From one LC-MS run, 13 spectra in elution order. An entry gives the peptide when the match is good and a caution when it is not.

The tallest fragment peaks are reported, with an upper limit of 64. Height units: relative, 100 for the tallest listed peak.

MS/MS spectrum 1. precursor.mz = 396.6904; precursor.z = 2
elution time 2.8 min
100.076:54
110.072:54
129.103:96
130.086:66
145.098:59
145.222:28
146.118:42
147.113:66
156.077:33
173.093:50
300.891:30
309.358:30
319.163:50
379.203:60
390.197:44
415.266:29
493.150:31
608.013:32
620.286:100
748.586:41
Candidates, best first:
  ATTEAGDK (prob. 0.80)
Neutral mass: 791.366 Da
Ion assignments:
100.076:54 "?"
110.072:54 "?"
129.103:96 "y1-H2O"
130.086:66 "y1-NH3"
145.098:59 "a2"
145.222:28 "?"
146.118:42 "?"
147.113:66 "y1"
156.077:33 "?"
173.093:50 "b2"
300.891:30 "?"
309.358:30 "?"
319.163:50 "y3"
379.203:60 "?"
390.197:44 "y4"
415.266:29 "?"
493.150:31 "?"
608.013:32 "?"
620.286:100 "y6"
748.586:41 "?"

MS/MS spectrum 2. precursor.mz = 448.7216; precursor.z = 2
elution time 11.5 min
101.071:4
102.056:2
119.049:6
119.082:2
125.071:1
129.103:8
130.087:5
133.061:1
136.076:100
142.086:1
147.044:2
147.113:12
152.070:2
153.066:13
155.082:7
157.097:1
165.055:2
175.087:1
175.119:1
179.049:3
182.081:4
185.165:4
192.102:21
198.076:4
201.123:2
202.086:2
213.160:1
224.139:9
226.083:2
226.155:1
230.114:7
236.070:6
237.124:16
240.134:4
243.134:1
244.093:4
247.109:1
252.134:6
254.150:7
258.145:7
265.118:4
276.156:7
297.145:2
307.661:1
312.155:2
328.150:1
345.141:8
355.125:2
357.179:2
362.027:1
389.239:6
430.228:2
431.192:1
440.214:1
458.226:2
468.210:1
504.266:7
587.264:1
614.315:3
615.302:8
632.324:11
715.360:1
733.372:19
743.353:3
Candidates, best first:
  YTQDIEK (prob. 0.99)
Modified residues: none; Monoisotopic mass: 895.4287 Da; Intensity explained: 65%; Neutral mass: 895.429 Da
Ion assignments:
101.071:4 "Q immonium"
102.056:2 "E immonium"
119.049:6 "?"
119.082:2 "?"
125.071:1 "?"
129.103:8 "y1-H2O"
130.087:5 "y1-NH3"
133.061:1 "?"
136.076:100 "Y immonium"
142.086:1 "?"
147.044:2 "?"
147.113:12 "y1"
152.070:2 "?"
153.066:13 "?"
155.082:7 "?"
157.097:1 "?"
165.055:2 "?"
175.087:1 "?"
175.119:1 "?"
179.049:3 "?"
182.081:4 "?"
185.165:4 "?"
192.102:21 "?"
198.076:4 "?"
201.123:2 "?"
202.086:2 "?"
213.160:1 "?"
224.139:9 "?"
226.083:2 "?"
226.155:1 "?"
230.114:7 "int TQ"
236.070:6 "?"
237.124:16 "a2"
240.134:4 "?"
243.134:1 "int IE"
244.093:4 "int QD"
247.109:1 "b2-H2O"
252.134:6 "?"
254.150:7 "?"
258.145:7 "y2-H2O"
265.118:4 "b2"
276.156:7 "y2"
297.145:2 "?"
307.661:1 "y5-H2O^2"
312.155:2 "?"
328.150:1 "?"
345.141:8 "int TQD"
355.125:2 "?"
357.179:2 "int QDI"
362.027:1 "?"
389.239:6 "y3"
430.228:2 "?"
431.192:1 "?"
440.214:1 "?"
458.226:2 "int TQDI"
468.210:1 "?"
504.266:7 "y4"
587.264:1 "?"
614.315:3 "y5-H2O"
615.302:8 "y5-NH3"
632.324:11 "y5"
715.360:1 "y6-H2O"
733.372:19 "y6"
743.353:3 "?"

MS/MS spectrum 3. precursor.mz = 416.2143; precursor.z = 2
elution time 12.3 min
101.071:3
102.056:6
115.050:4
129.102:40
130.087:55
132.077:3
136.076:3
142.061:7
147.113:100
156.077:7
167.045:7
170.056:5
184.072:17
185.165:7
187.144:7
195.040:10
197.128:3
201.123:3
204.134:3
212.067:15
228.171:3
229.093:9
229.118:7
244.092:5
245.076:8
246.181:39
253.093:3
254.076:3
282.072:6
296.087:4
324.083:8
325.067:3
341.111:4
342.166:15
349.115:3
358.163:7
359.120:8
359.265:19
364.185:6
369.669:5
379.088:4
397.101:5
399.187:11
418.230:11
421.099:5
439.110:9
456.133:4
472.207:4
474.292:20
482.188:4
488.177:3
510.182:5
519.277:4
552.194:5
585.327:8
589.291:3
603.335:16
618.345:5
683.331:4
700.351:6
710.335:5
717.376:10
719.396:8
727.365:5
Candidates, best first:
  NNEDLVK (prob. 0.99)
Modified residues: none; Monoisotopic mass: 830.4134 Da; Intensity explained: 63%; Neutral mass: 830.414 Da
Ion assignments:
101.071:3 "?"
102.056:6 "E immonium"
115.050:4 "?"
129.102:40 "y1-H2O"
130.087:55 "y1-NH3"
132.077:3 "?"
136.076:3 "?"
142.061:7 "?"
147.113:100 "y1"
156.077:7 "?"
167.045:7 "?"
170.056:5 "?"
184.072:17 "?"
185.165:7 "?"
187.144:7 "?"
195.040:10 "?"
197.128:3 "?"
201.123:3 "int DL-CO"
204.134:3 "?"
212.067:15 "b2-NH3"
228.171:3 "y2-H2O"
229.093:9 "b2"
229.118:7 "int DL"
244.092:5 "int NE"
245.076:8 "int ED"
246.181:39 "y2"
253.093:3 "?"
254.076:3 "?"
282.072:6 "?"
296.087:4 "?"
324.083:8 "?"
325.067:3 "?"
341.111:4 "b3-NH3"
342.166:15 "?"
349.115:3 "?"
358.163:7 "int EDL"
359.120:8 "int NED"
359.265:19 "y3"
364.185:6 "?"
369.669:5 "?"
379.088:4 "?"
397.101:5 "?"
399.187:11 "?"
418.230:11 "?"
421.099:5 "?"
439.110:9 "?"
456.133:4 "b4-NH3"
472.207:4 "int NEDL"
474.292:20 "y4"
482.188:4 "?"
488.177:3 "?"
510.182:5 "?"
519.277:4 "?"
552.194:5 "?"
585.327:8 "y5-H2O"
589.291:3 "?"
603.335:16 "y5"
618.345:5 "?"
683.331:4 "?"
700.351:6 "y6-NH3"
710.335:5 "?"
717.376:10 "y6"
719.396:8 "?"
727.365:5 "?"

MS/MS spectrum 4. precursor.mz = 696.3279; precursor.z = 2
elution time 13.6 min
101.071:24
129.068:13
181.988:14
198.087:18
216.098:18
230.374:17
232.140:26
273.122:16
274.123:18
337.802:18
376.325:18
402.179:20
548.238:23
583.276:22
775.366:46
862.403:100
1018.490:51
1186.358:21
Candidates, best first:
  GTNTGVSGGISNDGR (prob. 0.90)
Modified residues: none; Monoisotopic mass: 1390.6437 Da; Intensity explained: 62%; Neutral mass: 1390.641 Da
Ion assignments:
101.071:24 "?"
129.068:13 "?"
181.988:14 "?"
198.087:18 "int TN-H2O"
216.098:18 "int TN"
230.374:17 "?"
232.140:26 "y2"
273.122:16 "b3"
274.123:18 "?"
337.802:18 "?"
376.325:18 "?"
402.179:20 "?"
548.238:23 "y5"
583.276:22 "?"
775.366:46 "y8"
862.403:100 "y9"
1018.490:51 "y11"
1186.358:21 "?"

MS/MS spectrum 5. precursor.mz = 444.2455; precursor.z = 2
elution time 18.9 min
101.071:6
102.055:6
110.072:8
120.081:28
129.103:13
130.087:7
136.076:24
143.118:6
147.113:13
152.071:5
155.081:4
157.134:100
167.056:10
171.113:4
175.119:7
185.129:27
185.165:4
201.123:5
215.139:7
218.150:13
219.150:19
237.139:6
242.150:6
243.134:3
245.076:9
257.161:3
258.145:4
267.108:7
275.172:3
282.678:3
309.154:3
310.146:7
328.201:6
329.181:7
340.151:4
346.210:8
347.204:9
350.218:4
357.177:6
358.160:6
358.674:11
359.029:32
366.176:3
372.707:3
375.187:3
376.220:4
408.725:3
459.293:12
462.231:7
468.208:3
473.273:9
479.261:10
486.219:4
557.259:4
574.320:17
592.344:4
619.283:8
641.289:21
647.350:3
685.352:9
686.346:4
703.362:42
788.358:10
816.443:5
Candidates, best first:
  ALEDLQAK (prob. 0.99)
Modified residues: none; Monoisotopic mass: 886.4760 Da; Intensity explained: 53%; Neutral mass: 886.476 Da
Ion assignments:
101.071:6 "Q immonium"
102.055:6 "E immonium"
110.072:8 "?"
120.081:28 "?"
129.103:13 "y1-H2O"
130.087:7 "y1-NH3"
136.076:24 "?"
143.118:6 "?"
147.113:13 "y1"
152.071:5 "?"
155.081:4 "?"
157.134:100 "a2"
167.056:10 "?"
171.113:4 "?"
175.119:7 "?"
185.129:27 "b2"
185.165:4 "?"
201.123:5 "y2-NH3"
215.139:7 "int LE-CO"
218.150:13 "y2"
219.150:19 "?"
237.139:6 "?"
242.150:6 "int LQ"
243.134:3 "int LE"
245.076:9 "int ED"
257.161:3 "?"
258.145:4 "?"
267.108:7 "?"
275.172:3 "?"
282.678:3 "?"
309.154:3 "?"
310.146:7 "?"
328.201:6 "y3-H2O"
329.181:7 "y3-NH3"
340.151:4 "int LED-H2O"
346.210:8 "y3"
347.204:9 "?"
350.218:4 "?"
357.177:6 "int DLQ"
358.160:6 "int LED"
358.674:11 "?"
359.029:32 "?"
366.176:3 "?"
372.707:3 "?"
375.187:3 "?"
376.220:4 "?"
408.725:3 "y7^2"
459.293:12 "y4"
462.231:7 "?"
468.208:3 "?"
473.273:9 "?"
479.261:10 "?"
486.219:4 "int EDLQ"
557.259:4 "?"
574.320:17 "y5"
592.344:4 "?"
619.283:8 "?"
641.289:21 "?"
647.350:3 "?"
685.352:9 "y6-H2O"
686.346:4 "?"
703.362:42 "y6"
788.358:10 "?"
816.443:5 "y7"
Likely co-fragmented peptide: IVHEIYTPTQK (3+, m/z 443.58): y2 275.172, b3 350.218, y3 376.220, y4 473.273, b4 479.261, b5 592.344

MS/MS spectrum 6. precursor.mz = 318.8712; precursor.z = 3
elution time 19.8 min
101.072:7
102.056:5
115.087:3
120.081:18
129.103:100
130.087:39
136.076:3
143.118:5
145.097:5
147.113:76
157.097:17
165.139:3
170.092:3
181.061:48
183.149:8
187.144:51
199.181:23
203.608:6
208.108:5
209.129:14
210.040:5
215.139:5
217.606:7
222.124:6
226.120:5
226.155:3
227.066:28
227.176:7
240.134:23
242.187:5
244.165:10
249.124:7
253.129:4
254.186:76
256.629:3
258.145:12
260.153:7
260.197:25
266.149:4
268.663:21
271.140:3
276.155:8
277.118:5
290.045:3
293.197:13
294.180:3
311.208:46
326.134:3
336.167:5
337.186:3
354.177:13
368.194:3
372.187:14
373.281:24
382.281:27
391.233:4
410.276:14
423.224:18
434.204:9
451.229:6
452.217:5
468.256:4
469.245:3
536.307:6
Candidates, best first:
  EKNPILLK (prob. 0.90)
Modified residues: none; Monoisotopic mass: 953.5910 Da; Intensity explained: 43%; Neutral mass: 953.592 Da
Ion assignments:
101.072:7 "?"
102.056:5 "a1"
115.087:3 "?"
120.081:18 "?"
129.103:100 "y1-H2O"
130.087:39 "y1-NH3"
136.076:3 "?"
143.118:5 "?"
145.097:5 "?"
147.113:76 "y1"
157.097:17 "?"
165.139:3 "?"
170.092:3 "?"
181.061:48 "?"
183.149:8 "?"
187.144:51 "y3^2"
199.181:23 "?"
203.608:6 "?"
208.108:5 "?"
209.129:14 "?"
210.040:5 "?"
215.139:5 "?"
217.606:7 "?"
222.124:6 "?"
226.120:5 "b4-H2O^2"
226.155:3 "?"
227.066:28 "?"
227.176:7 "?"
240.134:23 "b2-H2O"
242.187:5 "y2-H2O"
244.165:10 "?"
249.124:7 "?"
253.129:4 "?"
254.186:76 "?"
256.629:3 "?"
258.145:12 "b2"
260.153:7 "?"
260.197:25 "y2"
266.149:4 "?"
268.663:21 "?"
271.140:3 "?"
276.155:8 "?"
277.118:5 "?"
290.045:3 "?"
293.197:13 "?"
294.180:3 "?"
311.208:46 "?"
326.134:3 "?"
336.167:5 "?"
337.186:3 "?"
354.177:13 "b3-H2O"
368.194:3 "?"
372.187:14 "b3"
373.281:24 "y3"
382.281:27 "?"
391.233:4 "?"
410.276:14 "?"
423.224:18 "?"
434.204:9 "?"
451.229:6 "b4-H2O"
452.217:5 "b4-NH3"
468.256:4 "?"
469.245:3 "b4"
536.307:6 "?"

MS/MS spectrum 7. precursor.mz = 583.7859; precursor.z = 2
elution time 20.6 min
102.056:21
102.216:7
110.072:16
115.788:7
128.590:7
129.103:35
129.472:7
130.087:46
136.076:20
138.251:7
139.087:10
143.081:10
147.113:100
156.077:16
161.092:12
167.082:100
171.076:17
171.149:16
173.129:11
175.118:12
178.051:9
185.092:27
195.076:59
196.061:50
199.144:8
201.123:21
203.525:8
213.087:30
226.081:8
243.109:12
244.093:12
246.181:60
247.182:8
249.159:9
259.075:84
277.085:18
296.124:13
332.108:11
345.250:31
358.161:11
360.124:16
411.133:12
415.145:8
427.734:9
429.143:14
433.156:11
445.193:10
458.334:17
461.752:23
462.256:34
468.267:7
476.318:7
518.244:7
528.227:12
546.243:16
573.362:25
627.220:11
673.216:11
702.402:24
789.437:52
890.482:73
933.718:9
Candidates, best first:
  EM(+15.99)TSEDLVVK (prob. 0.99)
Modified residues: oxidation on M2; Monoisotopic mass: 1165.5537 Da; Intensity explained: 51%; Neutral mass: 1165.557 Da
Ion assignments:
102.056:21 "a1"
102.216:7 "?"
110.072:16 "?"
115.788:7 "?"
128.590:7 "?"
129.103:35 "y1-H2O"
129.472:7 "?"
130.087:46 "y1-NH3"
136.076:20 "?"
138.251:7 "?"
139.087:10 "?"
143.081:10 "?"
147.113:100 "y1"
156.077:16 "?"
161.092:12 "?"
167.082:100 "?"
171.076:17 "?"
171.149:16 "int VV-CO"
173.129:11 "?"
175.118:12 "?"
178.051:9 "?"
185.092:27 "?"
195.076:59 "?"
196.061:50 "?"
199.144:8 "int VV"
201.123:21 "?"
203.525:8 "?"
213.087:30 "b2-CH4SO"
226.081:8 "?"
243.109:12 "?"
244.093:12 "?"
246.181:60 "y2"
247.182:8 "?"
249.159:9 "?"
259.075:84 "b2-H2O"
277.085:18 "b2"
296.124:13 "?"
332.108:11 "int SED"
345.250:31 "y3"
358.161:11 "int EDL"
360.124:16 "b3-H2O"
411.133:12 "?"
415.145:8 "?"
427.734:9 "?"
429.143:14 "?"
433.156:11 "int TSED"
445.193:10 "int SEDL"
458.334:17 "y4"
461.752:23 "?"
462.256:34 "?"
468.267:7 "?"
476.318:7 "?"
518.244:7 "?"
528.227:12 "?"
546.243:16 "?"
573.362:25 "y5"
627.220:11 "?"
673.216:11 "?"
702.402:24 "y6"
789.437:52 "y7"
890.482:73 "y8"
933.718:9 "?"

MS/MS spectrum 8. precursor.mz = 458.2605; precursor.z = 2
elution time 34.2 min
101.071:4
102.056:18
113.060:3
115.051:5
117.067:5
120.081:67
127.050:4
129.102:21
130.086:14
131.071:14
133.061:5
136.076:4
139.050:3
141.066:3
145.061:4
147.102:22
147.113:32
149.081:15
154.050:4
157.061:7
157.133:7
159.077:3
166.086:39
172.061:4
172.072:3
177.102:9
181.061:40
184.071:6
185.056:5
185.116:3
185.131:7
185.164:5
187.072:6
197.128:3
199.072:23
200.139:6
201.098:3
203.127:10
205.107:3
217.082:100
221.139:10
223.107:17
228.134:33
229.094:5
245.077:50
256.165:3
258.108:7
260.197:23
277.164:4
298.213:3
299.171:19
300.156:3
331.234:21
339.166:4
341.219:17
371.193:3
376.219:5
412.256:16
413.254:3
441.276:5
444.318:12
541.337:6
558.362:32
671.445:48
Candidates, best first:
  DELNLALK (prob. 0.98)
Modified residues: none; Monoisotopic mass: 914.5073 Da; Intensity explained: 48%; Neutral mass: 914.506 Da
Ion assignments:
101.071:4 "?"
102.056:18 "E immonium"
113.060:3 "?"
115.051:5 "?"
117.067:5 "?"
120.081:67 "?"
127.050:4 "?"
129.102:21 "y1-H2O"
130.086:14 "y1-NH3"
131.071:14 "?"
133.061:5 "?"
136.076:4 "?"
139.050:3 "?"
141.066:3 "?"
145.061:4 "?"
147.102:22 "?"
147.113:32 "y1"
149.081:15 "?"
154.050:4 "?"
157.061:7 "?"
157.133:7 "?"
159.077:3 "?"
166.086:39 "?"
172.061:4 "?"
172.072:3 "?"
177.102:9 "?"
181.061:40 "?"
184.071:6 "?"
185.056:5 "?"
185.116:3 "?"
185.131:7 "?"
185.164:5 "?"
187.072:6 "?"
197.128:3 "?"
199.072:23 "?"
200.139:6 "?"
201.098:3 "?"
203.127:10 "?"
205.107:3 "?"
217.082:100 "a2"
221.139:10 "?"
223.107:17 "?"
228.134:33 "?"
229.094:5 "?"
245.077:50 "b2"
256.165:3 "?"
258.108:7 "?"
260.197:23 "y2"
277.164:4 "?"
298.213:3 "int LAL"
299.171:19 "int NLA"
300.156:3 "?"
331.234:21 "y3"
339.166:4 "?"
341.219:17 "int LNL"
371.193:3 "?"
376.219:5 "?"
412.256:16 "int LNLA"
413.254:3 "?"
441.276:5 "?"
444.318:12 "y4"
541.337:6 "y5-NH3"
558.362:32 "y5"
671.445:48 "y6"

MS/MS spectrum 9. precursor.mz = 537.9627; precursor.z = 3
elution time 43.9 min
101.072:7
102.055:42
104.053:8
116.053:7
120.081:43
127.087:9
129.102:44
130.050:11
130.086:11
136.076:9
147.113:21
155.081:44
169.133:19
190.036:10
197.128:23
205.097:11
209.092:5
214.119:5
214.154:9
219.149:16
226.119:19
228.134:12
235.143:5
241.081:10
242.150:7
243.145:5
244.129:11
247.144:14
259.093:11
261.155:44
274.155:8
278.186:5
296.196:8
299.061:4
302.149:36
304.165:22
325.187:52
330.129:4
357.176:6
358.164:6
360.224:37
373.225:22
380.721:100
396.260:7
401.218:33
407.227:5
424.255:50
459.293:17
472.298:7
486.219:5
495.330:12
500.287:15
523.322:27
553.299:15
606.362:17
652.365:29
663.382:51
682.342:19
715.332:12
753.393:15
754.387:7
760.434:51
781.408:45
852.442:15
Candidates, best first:
  VPVQVEEAPGFVVNK (prob. 0.99)
Modified residues: none; Monoisotopic mass: 1610.8668 Da; Intensity explained: 89%; Neutral mass: 1610.866 Da
Ion assignments:
101.072:7 "Q immonium"
102.055:42 "E immonium"
104.053:8 "?"
116.053:7 "?"
120.081:43 "F immonium"
127.087:9 "int PG-CO"
129.102:44 "y1-H2O"
130.050:11 "?"
130.086:11 "y1-NH3"
136.076:9 "?"
147.113:21 "y1"
155.081:44 "int PG"
169.133:19 "a2"
190.036:10 "?"
197.128:23 "b2"
205.097:11 "int GF"
209.092:5 "?"
214.119:5 "int VN"
214.154:9 "?"
219.149:16 "int FV-CO"
226.119:19 "int APG"
228.134:12 "int VQ"
235.143:5 "?"
241.081:10 "int EE-H2O"
242.150:7 "?"
243.145:5 "y2-H2O"
244.129:11 "y2-NH3"
247.144:14 "int FV"
259.093:11 "int EE"
261.155:44 "y2"
274.155:8 "?"
278.186:5 "b3-H2O"
296.196:8 "b3"
299.061:4 "?"
302.149:36 "int PGF"
304.165:22 "int GFV"
325.187:52 "int PVQ"
330.129:4 "int EEA"
357.176:6 "int QVE"
358.164:6 "int VEE"
360.224:37 "y3"
373.225:22 "?"
380.721:100 "y7^2"
396.260:7 "a4"
401.218:33 "int PGFV"
407.227:5 "b4-NH3"
424.255:50 "b4"
459.293:17 "y4"
472.298:7 "?"
486.219:5 "int QVEE"
495.330:12 "a5"
500.287:15 "int PGFVV"
523.322:27 "b5"
553.299:15 "int PVQVE"
606.362:17 "y5"
652.365:29 "b6"
663.382:51 "y6"
682.342:19 "int PVQVEE"
715.332:12 "?"
753.393:15 "?"
754.387:7 "?"
760.434:51 "y7"
781.408:45 "b7"
852.442:15 "b8"

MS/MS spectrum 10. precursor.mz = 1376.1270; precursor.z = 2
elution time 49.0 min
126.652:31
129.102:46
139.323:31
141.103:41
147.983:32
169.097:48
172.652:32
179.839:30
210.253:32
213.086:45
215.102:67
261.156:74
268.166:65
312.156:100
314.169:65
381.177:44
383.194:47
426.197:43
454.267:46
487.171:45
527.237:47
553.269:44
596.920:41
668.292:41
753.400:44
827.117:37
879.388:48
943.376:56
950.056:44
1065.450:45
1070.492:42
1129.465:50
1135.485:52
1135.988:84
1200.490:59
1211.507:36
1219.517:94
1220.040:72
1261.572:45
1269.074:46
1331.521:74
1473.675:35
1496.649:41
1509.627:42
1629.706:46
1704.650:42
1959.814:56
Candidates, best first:
  VDVPAPDVNTNGQIMAWM(+15.99)QDEYNK (prob. 0.90)
Modified residues: oxidation on M18; Monoisotopic mass: 2750.2316 Da; Intensity explained: 54%; Neutral mass: 2750.239 Da
Ion assignments:
126.652:31 "?"
129.102:46 "y1-H2O"
139.323:31 "?"
141.103:41 "?"
147.983:32 "?"
169.097:48 "?"
172.652:32 "?"
179.839:30 "?"
210.253:32 "?"
213.086:45 "?"
215.102:67 "b2"
261.156:74 "y2"
268.166:65 "int VPA"
312.156:100 "int DVP"
314.169:65 "b3"
381.177:44 "int PAPD"
383.194:47 "int DVPA"
426.197:43 "int PDVN"
454.267:46 "?"
487.171:45 "?"
527.237:47 "?"
553.269:44 "y4"
596.920:41 "?"
668.292:41 "y5"
753.400:44 "?"
827.117:37 "?"
879.388:48 "y7-CH4SO"
943.376:56 "y7"
950.056:44 "?"
1065.450:45 "?"
1070.492:42 "?"
1129.465:50 "y8"
1135.485:52 "y19^2"
1135.988:84 "y19^2 M+1"
1200.490:59 "y9"
1211.507:36 "?"
1219.517:94 "y21^2"
1220.040:72 "?"
1261.572:45 "?"
1269.074:46 "y22^2"
1331.521:74 "y10"
1473.675:35 "?"
1496.649:41 "?"
1509.627:42 "?"
1629.706:46 "y13"
1704.650:42 "?"
1959.814:56 "?"

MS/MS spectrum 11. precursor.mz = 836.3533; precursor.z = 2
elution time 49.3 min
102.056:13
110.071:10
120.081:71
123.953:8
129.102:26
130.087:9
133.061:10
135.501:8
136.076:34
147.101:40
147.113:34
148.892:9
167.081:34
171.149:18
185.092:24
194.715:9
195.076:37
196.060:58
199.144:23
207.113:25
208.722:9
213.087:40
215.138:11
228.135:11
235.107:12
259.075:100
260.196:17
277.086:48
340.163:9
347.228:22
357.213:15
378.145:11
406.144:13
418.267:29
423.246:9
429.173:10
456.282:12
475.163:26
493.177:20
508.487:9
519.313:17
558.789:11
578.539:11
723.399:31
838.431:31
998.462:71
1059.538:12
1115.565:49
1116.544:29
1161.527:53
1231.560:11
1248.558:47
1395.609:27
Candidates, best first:
  EM(+15.99)FSYC(+57.02)DGFTASLK (prob. 0.99)
Modified residues: oxidation on M2 and carbamidomethylation on C6; Monoisotopic mass: 1670.6956 Da; Intensity explained: 59%; Neutral mass: 1670.692 Da
Ion assignments:
102.056:13 "a1"
110.071:10 "?"
120.081:71 "F immonium"
123.953:8 "?"
129.102:26 "y1-H2O"
130.087:9 "y1-NH3"
133.061:10 "?"
135.501:8 "?"
136.076:34 "Y immonium"
147.101:40 "?"
147.113:34 "y1"
148.892:9 "?"
167.081:34 "?"
171.149:18 "?"
185.092:24 "?"
194.715:9 "?"
195.076:37 "?"
196.060:58 "?"
199.144:23 "?"
207.113:25 "int FS-CO"
208.722:9 "?"
213.087:40 "b2-CH4SO"
215.138:11 "?"
228.135:11 "?"
235.107:12 "int FS"
259.075:100 "b2-H2O"
260.196:17 "y2"
277.086:48 "b2"
340.163:9 "?"
347.228:22 "y3"
357.213:15 "?"
378.145:11 "?"
406.144:13 "b3-H2O"
418.267:29 "y4"
423.246:9 "?"
429.173:10 "?"
456.282:12 "?"
475.163:26 "?"
493.177:20 "b4-H2O"
508.487:9 "?"
519.313:17 "y5"
558.789:11 "?"
578.539:11 "?"
723.399:31 "y7"
838.431:31 "y8"
998.462:71 "y9"
1059.538:12 "?"
1115.565:49 "?"
1116.544:29 "?"
1161.527:53 "y10"
1231.560:11 "?"
1248.558:47 "y11"
1395.609:27 "y12"

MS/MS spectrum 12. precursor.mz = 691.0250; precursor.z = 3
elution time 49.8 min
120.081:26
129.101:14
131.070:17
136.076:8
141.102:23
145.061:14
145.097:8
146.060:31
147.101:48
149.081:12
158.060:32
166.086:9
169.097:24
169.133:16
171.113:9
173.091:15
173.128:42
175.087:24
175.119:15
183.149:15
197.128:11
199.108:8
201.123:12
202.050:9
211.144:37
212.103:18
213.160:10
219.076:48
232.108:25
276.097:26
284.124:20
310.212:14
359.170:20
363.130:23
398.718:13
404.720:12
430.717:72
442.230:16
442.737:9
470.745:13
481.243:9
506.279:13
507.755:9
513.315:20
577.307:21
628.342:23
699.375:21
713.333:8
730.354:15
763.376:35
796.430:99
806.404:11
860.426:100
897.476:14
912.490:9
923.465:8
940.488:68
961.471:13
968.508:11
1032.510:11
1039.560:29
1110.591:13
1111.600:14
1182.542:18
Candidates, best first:
  LPVPNFSAGGVATPADAALM(+15.99)R (prob. 0.99)
Modified residues: oxidation on M20; Monoisotopic mass: 2070.0568 Da; Intensity explained: 55%; Neutral mass: 2070.053 Da
Ion assignments:
120.081:26 "F immonium"
129.101:14 "?"
131.070:17 "?"
136.076:8 "?"
141.102:23 "?"
145.061:14 "?"
145.097:8 "?"
146.060:31 "?"
147.101:48 "?"
149.081:12 "?"
158.060:32 "?"
166.086:9 "?"
169.097:24 "?"
169.133:16 "?"
171.113:9 "?"
173.091:15 "?"
173.128:42 "?"
175.087:24 "?"
175.119:15 "y1"
183.149:15 "a2"
197.128:11 "?"
199.108:8 "?"
201.123:12 "?"
202.050:9 "?"
211.144:37 "b2"
212.103:18 "?"
213.160:10 "?"
219.076:48 "?"
232.108:25 "?"
276.097:26 "?"
284.124:20 "int PAD"
310.212:14 "b3"
359.170:20 "int PNF"
363.130:23 "?"
398.718:13 "y8-CH4SO^2"
404.720:12 "?"
430.717:72 "y8^2"
442.230:16 "?"
442.737:9 "?"
470.745:13 "?"
481.243:9 "y9^2"
506.279:13 "y4"
507.755:9 "y10-H2O^2"
513.315:20 "y5-CH4SO"
577.307:21 "y5"
628.342:23 "y6-CH4SO"
699.375:21 "y7-CH4SO"
713.333:8 "?"
730.354:15 "?"
763.376:35 "y7"
796.430:99 "y8-CH4SO"
806.404:11 "?"
860.426:100 "y8"
897.476:14 "y9-CH4SO"
912.490:9 "a10"
923.465:8 "b10-NH3"
940.488:68 "b10"
961.471:13 "y9"
968.508:11 "y10-CH4SO"
1032.510:11 "y10"
1039.560:29 "b11"
1110.591:13 "b12"
1111.600:14 "b12 M+1"
1182.542:18 "?"

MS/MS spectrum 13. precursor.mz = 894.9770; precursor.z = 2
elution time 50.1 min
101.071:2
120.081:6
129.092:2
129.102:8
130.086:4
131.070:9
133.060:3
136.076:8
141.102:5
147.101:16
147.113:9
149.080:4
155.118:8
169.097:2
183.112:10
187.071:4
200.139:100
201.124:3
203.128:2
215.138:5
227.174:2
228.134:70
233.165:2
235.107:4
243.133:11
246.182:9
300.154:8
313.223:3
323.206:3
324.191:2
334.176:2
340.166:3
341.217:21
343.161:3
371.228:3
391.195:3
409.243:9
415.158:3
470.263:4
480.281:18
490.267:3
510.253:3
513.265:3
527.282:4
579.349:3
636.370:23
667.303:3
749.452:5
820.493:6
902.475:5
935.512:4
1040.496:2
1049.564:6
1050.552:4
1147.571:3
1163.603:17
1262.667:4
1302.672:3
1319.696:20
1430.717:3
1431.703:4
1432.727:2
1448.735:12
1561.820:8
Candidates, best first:
  NILEGVNNDAIGVAYVK (prob. 0.99)
Modified residues: none; Monoisotopic mass: 1787.9418 Da; Intensity explained: 81%; Neutral mass: 1787.939 Da
Ion assignments:
101.071:2 "?"
120.081:6 "?"
129.092:2 "?"
129.102:8 "y1-H2O"
130.086:4 "y1-NH3"
131.070:9 "?"
133.060:3 "?"
136.076:8 "Y immonium"
141.102:5 "?"
147.101:16 "?"
147.113:9 "y1"
149.080:4 "?"
155.118:8 "?"
169.097:2 "?"
183.112:10 "?"
187.071:4 "int EG"
200.139:100 "a2"
201.124:3 "?"
203.128:2 "?"
215.138:5 "int LE-CO"
227.174:2 "int IL"
228.134:70 "b2"
233.165:2 "?"
235.107:4 "int AY"
243.133:11 "int LE"
246.182:9 "y2"
300.154:8 "int LEG"
313.223:3 "a3"
323.206:3 "b3-H2O"
324.191:2 "b3-NH3"
334.176:2 "int VAY"
340.166:3 "?"
341.217:21 "b3"
343.161:3 "?"
371.228:3 "?"
391.195:3 "int GVAY"
409.243:9 "y3"
415.158:3 "int NNDA"
470.263:4 "b4"
480.281:18 "y4"
490.267:3 "?"
510.253:3 "b5-NH3"
513.265:3 "?"
527.282:4 "b5"
579.349:3 "y5"
636.370:23 "y6"
667.303:3 "?"
749.452:5 "y7"
820.493:6 "y8"
902.475:5 "?"
935.512:4 "y9"
1040.496:2 "b10"
1049.564:6 "y10"
1050.552:4 "?"
1147.571:3 "?"
1163.603:17 "y11"
1262.667:4 "y12"
1302.672:3 "y13-NH3"
1319.696:20 "y13"
1430.717:3 "y14-H2O"
1431.703:4 "y14-NH3"
1432.727:2 "?"
1448.735:12 "y14"
1561.820:8 "y15"

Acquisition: Digestion was done with trypsin. Data were collected with HCD fragmentation on Q Exactive HF.